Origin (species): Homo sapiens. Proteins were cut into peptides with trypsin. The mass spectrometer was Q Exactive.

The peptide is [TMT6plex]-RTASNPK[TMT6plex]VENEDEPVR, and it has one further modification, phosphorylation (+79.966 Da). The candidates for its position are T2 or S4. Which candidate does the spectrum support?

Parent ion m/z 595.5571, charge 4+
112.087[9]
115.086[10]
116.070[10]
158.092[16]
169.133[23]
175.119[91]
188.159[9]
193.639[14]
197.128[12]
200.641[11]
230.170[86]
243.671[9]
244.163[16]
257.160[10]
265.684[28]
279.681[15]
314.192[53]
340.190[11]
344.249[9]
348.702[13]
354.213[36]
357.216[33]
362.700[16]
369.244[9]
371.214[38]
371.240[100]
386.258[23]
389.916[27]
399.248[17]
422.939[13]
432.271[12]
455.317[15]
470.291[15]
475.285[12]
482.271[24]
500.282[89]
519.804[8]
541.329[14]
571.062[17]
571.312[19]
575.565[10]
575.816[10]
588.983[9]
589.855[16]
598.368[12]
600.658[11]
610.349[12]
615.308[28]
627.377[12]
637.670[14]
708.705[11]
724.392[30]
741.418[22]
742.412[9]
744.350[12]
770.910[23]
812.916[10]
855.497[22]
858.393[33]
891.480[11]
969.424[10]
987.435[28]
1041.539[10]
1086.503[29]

Assigned site S4: [TMT6plex]-RTAS[Phospho]NPK[TMT6plex]VENEDEPVR. Checked against b2++ at 244.163 and b3++ at 279.681: S4 fits, no fit for T2.

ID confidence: 99%
Fragment ions: Imm-R-NH3 (112.087); y1-NH3 (158.092); int. PV-CO (169.133); y1 (175.119); b1++ (193.639); int. PV (197.128); tag ion (230.170); b2++ (244.163); y2-NH3 (257.160); b3++ (279.681); b4-H3PO4++ (314.192); y3-NH3 (354.213); b5-H3PO4++ (371.214); y3 (371.240); int. PK[TMT6plex] (455.317); b2-NH3 (470.291); y4-H2O (482.271); y4 (500.282); b3-NH3 (541.329); precursor-H3PO4++++ (571.062); precursor-H3PO4++++ isotope (571.312); b7-H3PO4++ (598.368); y5 (615.308); b4-H3PO4 (627.377); b5-H3PO4 (741.418); y6 (744.350); y11++ (770.910); y7 (858.393); b12-H3PO4++ (891.480); y8-H2O (969.424); y8 (987.435); y9 (1086.503)